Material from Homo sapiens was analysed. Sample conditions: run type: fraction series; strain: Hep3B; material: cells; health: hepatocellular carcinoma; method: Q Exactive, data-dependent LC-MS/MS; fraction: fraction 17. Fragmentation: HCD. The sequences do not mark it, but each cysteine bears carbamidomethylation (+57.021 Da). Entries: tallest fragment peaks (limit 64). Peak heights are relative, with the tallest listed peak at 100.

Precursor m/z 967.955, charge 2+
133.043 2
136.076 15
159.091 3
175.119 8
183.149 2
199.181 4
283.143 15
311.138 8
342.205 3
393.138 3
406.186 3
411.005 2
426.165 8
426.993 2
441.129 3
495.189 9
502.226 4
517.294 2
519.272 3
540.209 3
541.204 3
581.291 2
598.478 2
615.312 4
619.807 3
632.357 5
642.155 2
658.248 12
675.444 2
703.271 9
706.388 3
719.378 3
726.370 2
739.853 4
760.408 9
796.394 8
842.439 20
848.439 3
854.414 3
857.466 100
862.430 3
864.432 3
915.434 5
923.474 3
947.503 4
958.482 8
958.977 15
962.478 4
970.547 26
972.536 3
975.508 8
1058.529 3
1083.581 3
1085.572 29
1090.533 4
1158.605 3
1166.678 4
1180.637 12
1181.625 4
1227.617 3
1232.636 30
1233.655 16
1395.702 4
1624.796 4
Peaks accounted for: 133.043: Imm-C(cam), 136.076: Imm-Y, 175.119: y1+, 283.143: a2+, 311.138: b2+, 393.138: YDN internal, 406.186: y3+, 426.165: b3+, 519.272: y4+, 540.209: b4+, 632.357: y5+, 703.271: b5+, 760.408: y7+, 857.466: y8+, 970.547: y9+, 1085.572: y10+, 1232.636: y11+, 1395.702: y12+, 1624.796: y14+
Best candidate: FYDNYFDLPGALLCAR, 99%
Intensity explained: 57%
Source protein: 5'-nucleotidase domain-containing protein 1 (NT5DC1, Q5TFE4)
Position in protein: 126-141
Measured neutral mass: 1933.895 Da
Stretches of unproven order: F1-Y2, G10-A11, C14-A15